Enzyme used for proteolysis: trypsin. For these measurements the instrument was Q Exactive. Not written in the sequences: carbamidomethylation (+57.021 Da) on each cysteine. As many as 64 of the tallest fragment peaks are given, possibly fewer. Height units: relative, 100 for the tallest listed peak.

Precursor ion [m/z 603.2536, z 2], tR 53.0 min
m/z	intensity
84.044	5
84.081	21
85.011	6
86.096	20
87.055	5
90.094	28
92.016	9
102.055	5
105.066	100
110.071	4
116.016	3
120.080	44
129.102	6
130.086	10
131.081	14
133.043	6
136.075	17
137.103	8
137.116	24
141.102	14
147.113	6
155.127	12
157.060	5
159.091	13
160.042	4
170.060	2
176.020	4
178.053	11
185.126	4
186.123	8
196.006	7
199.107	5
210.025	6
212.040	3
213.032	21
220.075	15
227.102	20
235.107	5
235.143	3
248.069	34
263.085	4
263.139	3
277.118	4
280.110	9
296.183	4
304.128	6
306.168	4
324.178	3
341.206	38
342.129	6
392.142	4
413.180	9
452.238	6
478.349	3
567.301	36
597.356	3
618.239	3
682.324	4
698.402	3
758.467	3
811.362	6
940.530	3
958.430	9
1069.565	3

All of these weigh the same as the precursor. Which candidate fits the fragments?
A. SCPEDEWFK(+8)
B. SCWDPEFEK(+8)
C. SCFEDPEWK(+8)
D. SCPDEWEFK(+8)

Candidate C, SCFEDPEWK(+8).

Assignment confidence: 0.99
What each peak is:
- 155.127: y1
- 341.206: y2
- 567.301: y4
- 682.324: y5
- 811.362: y6
- 958.430: y7
- 248.069: b2
- 137.116: y1-H2O
- 324.178: y2-NH3
- 452.238: y3-H2O
- 220.075: a2
- 342.129: int EDP
- 392.142: int FED
- 413.180: int PEW
- 84.044: imm. E-H2O
- 102.055: imm. E
- 120.080: imm. F
- 133.043: imm. C(cam)
- 159.091: imm. W